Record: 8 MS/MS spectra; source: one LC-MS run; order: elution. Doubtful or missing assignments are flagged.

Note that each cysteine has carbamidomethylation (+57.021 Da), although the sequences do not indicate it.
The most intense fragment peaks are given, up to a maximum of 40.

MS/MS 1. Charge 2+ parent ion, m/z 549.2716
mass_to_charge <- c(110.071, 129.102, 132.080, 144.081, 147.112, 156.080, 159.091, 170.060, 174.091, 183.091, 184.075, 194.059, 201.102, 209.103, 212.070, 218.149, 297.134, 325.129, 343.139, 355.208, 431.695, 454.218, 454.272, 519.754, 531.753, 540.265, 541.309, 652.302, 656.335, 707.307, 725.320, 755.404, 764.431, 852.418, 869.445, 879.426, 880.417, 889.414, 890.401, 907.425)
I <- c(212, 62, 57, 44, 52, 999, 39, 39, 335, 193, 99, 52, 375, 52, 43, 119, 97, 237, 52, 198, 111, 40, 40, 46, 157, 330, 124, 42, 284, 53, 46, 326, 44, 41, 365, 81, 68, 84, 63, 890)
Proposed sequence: (+42.01)-WNVDSVHAK (99%)
Matched peaks: 110.071 = H immonium, 129.102 = y1-H2O, 147.112 = y1, 159.091 = W immonium, 201.102 = a1, 209.103 = internal HA, 218.149 = y2, 325.129 = b2-H2O, 343.139 = b2, 355.208 = y3, 431.695 = b7-H2O++, 454.272 = y4, 540.265 = parent-H2O++, 541.309 = y5, 656.335 = y6, 725.320 = b6-H2O, 755.404 = y7, 852.418 = y8-NH3, 869.445 = y8

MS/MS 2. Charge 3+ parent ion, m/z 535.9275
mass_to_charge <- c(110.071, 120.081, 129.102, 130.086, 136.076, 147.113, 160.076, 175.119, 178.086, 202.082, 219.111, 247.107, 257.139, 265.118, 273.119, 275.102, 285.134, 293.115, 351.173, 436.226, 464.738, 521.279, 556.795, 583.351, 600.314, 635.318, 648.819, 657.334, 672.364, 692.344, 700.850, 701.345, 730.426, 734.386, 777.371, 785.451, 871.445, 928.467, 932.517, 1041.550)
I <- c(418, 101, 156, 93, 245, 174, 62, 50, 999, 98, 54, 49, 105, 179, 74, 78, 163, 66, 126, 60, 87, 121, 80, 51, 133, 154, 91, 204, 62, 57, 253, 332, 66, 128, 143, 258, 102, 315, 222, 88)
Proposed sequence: (+42.01)-YSNSALGHVNCTIK (99%)
Matched peaks: 110.071 = H immonium, 129.102 = y1-H2O, 130.086 = y1-NH3, 136.076 = Y immonium, 147.113 = y1, 178.086 = a1, 202.082 = internal SN, 265.118 = a2, 273.119 = internal NSA, 275.102 = b2-H2O, 293.115 = b2, 436.226 = y7++, 464.738 = y8++, 521.279 = y4, 556.795 = y10++, 600.314 = y11++, 635.318 = y5, 648.819 = y12-NH3++, 657.334 = y12++, 692.344 = y13-NH3++, 700.850 = y13++, 701.345 = y13++ 13C, 734.386 = y6, 871.445 = y7, 928.467 = y8, 1041.550 = y9

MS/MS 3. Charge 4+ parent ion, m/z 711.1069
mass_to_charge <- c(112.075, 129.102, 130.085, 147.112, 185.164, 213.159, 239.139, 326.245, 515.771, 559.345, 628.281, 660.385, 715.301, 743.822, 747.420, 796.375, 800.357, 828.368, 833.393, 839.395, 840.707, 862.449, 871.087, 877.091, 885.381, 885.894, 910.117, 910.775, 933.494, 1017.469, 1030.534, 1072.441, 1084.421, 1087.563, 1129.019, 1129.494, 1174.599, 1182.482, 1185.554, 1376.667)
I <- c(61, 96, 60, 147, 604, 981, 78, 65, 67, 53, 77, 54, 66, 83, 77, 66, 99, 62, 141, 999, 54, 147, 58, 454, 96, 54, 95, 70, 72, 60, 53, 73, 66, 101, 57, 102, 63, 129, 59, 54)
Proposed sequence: LVIPNRDPTDESKDSSGPAN(+0.98)STADLLK (99%)
Matched peaks: 129.102 = y1-H2O, 130.085 = y1-NH3, 147.112 = y1, 185.164 = a2, 213.159 = b2, 326.245 = b3, 515.771 = y10++, 559.345 = y5, 660.385 = y6, 747.420 = y7, 839.395 = y24+++, 862.449 = y8, 877.091 = y25+++, 910.117 = y26+++, 933.494 = y9, 1017.469 = y20++, 1030.534 = y10, 1087.563 = y11, 1174.599 = y12, 1376.667 = y14

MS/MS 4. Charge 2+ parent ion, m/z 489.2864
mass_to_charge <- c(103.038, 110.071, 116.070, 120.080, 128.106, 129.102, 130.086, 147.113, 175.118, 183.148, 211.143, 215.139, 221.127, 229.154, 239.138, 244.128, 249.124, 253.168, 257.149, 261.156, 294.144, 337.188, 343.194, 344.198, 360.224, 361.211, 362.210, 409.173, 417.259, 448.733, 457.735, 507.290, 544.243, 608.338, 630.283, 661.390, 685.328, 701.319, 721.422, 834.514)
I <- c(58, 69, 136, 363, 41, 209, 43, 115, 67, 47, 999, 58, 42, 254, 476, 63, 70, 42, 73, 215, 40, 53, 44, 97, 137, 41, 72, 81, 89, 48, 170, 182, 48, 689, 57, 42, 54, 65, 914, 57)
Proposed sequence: (+42.01)-TLITFVNK (99%)
Matched peaks: 116.070 = a1, 120.080 = F immonium, 129.102 = y1-H2O, 130.086 = y1-NH3, 147.113 = y1, 215.139 = internal IT, 221.127 = internal TF-CO, 229.154 = a2, 239.138 = b2-H2O, 244.128 = y2-NH3, 249.124 = internal TF, 257.149 = b2, 261.156 = y2, 343.194 = y3-NH3, 360.224 = y3, 361.211 = y6++, 507.290 = y4, 608.338 = y5, 721.422 = y6, 834.514 = y7

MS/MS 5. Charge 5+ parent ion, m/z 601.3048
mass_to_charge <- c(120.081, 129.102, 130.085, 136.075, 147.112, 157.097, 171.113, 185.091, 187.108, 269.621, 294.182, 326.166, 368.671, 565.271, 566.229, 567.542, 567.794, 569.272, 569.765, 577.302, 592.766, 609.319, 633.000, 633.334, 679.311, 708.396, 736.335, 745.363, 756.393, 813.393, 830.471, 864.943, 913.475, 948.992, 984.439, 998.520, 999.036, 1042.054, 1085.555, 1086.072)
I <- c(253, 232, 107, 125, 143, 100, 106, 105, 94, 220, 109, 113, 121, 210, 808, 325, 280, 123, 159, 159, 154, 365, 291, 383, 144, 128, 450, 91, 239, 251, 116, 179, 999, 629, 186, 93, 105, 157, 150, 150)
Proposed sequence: (+42.01)-GGHSGQLGPSSVAPSFRPEDELEHLTKK (90%)
Matched peaks: 120.081 = F immonium, 129.102 = y1-H2O, 130.085 = y1-NH3, 147.112 = y1, 157.097 = internal PS-CO, 171.113 = internal LG, 185.091 = internal PS, 187.108 = internal SV, 368.671 = b8++, 566.229 = b6, 609.319 = y15+++, 633.000 = y16+++, 633.334 = y16+++ 13C, 679.311 = b7, 736.335 = b8, 756.393 = y20+++, 864.943 = y14++, 913.475 = y15++, 948.992 = y16++, 998.520 = y17++, 1042.054 = y18++, 1085.555 = y19++

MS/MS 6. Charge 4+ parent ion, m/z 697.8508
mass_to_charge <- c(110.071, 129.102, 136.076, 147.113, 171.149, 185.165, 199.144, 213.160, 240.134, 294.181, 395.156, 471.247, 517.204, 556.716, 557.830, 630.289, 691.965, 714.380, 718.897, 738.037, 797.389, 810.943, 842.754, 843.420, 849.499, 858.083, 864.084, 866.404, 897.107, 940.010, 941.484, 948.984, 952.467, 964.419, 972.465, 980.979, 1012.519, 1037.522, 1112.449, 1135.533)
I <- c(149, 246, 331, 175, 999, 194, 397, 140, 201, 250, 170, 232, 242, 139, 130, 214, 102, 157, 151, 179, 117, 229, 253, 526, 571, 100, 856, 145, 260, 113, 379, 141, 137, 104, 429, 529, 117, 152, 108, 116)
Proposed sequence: VVTYDHIGPNVCM(+15.99)GDHKPVFLAFR (90%)
Matched peaks: 110.071 = H immonium, 136.076 = Y immonium, 171.149 = a2, 199.144 = b2, 517.204 = internal TYDH, 557.830 = y9++, 797.389 = y13++, 849.499 = y7, 864.084 = y22+++, 897.107 = y23+++, 948.984 = y17-CH4SO++, 952.467 = y16++, 972.465 = y17-NH3++, 980.979 = y17++, 1037.522 = y18++

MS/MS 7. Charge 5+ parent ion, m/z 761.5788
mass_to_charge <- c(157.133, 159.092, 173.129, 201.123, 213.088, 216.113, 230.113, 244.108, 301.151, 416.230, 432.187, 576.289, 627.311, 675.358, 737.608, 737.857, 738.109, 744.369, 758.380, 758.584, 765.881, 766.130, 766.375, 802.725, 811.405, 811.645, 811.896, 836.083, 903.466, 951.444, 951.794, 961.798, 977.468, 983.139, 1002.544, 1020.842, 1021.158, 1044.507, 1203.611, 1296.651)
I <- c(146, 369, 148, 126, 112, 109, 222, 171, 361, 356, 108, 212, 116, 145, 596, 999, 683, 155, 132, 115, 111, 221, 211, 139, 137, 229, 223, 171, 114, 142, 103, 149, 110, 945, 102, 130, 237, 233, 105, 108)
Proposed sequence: ISGWTQALPDMVVSHLFGKEEM(+15.99)QSNVEVVHTYR (60%); else ISGWTQALPDM(+15.99)VVSHLFGKEEMQSNVEVVHTYR (30%)
Matched peaks for the leading candidate: 159.092 = W immonium, 173.129 = a2, 201.123 = b2, 301.151 = internal TQA, 432.187 = internal SGWT, 576.289 = y4, 675.358 = y5, 744.369 = b7, 802.725 = y20+++, 811.896 = b15++, 903.466 = y7, 983.139 = y25+++, 1002.544 = y8, 1020.842 = y26+++, 1044.507 = y27+++, 1203.611 = y10

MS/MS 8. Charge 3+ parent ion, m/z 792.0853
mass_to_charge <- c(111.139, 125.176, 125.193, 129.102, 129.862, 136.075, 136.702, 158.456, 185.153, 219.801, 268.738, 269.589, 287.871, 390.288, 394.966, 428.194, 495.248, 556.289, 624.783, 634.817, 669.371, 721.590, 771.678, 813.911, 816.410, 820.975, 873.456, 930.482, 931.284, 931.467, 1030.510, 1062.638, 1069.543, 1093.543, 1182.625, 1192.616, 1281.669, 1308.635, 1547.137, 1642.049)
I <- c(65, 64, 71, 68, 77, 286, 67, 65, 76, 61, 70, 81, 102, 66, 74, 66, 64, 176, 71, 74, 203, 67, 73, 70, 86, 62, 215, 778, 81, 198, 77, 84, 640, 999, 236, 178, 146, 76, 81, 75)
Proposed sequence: VPFPWVGTGQLVYGGFLYFAR (90%)
Matched peaks: 136.075 = Y immonium, 556.289 = y4, 669.371 = y5, 816.410 = y15-NH3++, 873.456 = y7, 930.482 = y8, 1069.543 = b10, 1093.543 = y9, 1182.625 = b11, 1192.616 = y10

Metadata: The material is from Homo sapiens. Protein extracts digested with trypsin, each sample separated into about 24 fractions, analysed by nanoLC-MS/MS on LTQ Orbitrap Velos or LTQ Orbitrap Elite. The digestion used trypsin. How were the ions fragmented? By HCD.